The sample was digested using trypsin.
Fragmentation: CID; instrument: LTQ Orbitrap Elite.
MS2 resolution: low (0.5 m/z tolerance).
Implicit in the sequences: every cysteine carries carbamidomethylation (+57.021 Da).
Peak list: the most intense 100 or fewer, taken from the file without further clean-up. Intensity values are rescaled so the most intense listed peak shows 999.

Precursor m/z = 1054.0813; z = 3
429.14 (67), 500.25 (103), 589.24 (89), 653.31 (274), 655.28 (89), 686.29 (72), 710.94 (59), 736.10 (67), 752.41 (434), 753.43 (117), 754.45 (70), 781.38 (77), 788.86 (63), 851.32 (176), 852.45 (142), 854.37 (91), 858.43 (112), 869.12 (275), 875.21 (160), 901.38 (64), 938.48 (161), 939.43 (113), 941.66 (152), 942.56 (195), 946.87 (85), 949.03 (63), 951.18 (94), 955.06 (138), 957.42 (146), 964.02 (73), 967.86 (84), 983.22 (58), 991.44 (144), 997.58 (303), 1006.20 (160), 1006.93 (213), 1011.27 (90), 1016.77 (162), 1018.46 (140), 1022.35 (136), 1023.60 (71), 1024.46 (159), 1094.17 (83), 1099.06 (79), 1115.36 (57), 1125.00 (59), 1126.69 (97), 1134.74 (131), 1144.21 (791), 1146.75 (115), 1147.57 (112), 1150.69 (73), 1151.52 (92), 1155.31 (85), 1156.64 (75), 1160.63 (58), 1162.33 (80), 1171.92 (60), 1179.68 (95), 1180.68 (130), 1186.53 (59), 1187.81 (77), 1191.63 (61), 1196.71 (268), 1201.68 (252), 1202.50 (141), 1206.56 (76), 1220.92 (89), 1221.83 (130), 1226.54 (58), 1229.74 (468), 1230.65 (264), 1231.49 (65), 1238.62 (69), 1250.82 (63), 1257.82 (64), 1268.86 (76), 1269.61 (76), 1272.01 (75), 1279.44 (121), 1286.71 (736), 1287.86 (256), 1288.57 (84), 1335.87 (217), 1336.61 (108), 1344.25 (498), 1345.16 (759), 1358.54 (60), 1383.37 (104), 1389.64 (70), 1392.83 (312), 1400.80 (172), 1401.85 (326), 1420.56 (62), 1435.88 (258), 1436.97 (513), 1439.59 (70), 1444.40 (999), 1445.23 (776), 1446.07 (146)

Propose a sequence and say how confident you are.
LCSLDNGDCDQFCHEEQNSVVCSCAR (99%)

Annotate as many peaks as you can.
589.24 b5
653.31 y5
686.29 b6-NH3
752.41 y6
753.43 y6 iso1
851.32 y7
858.43 b8-NH3 or y21³⁺
875.21 b8
938.48 y8
939.43 y8 iso1
1006.20 y16²⁺
1016.77 y25³⁺
1018.46 b9-NH3
1180.68 y10
1229.74 y20²⁺
1286.71 y21²⁺
1344.25 y22²⁺
1400.80 y23²⁺
1420.56 y12-H2O
1444.40 y24²⁺

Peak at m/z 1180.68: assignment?
That peak, m/z 1180.68, is y10: the last 10 residues (QNSVVCSCAR), charge 1+.

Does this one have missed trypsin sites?
Zero missed sites.

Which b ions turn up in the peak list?
b5 and b8.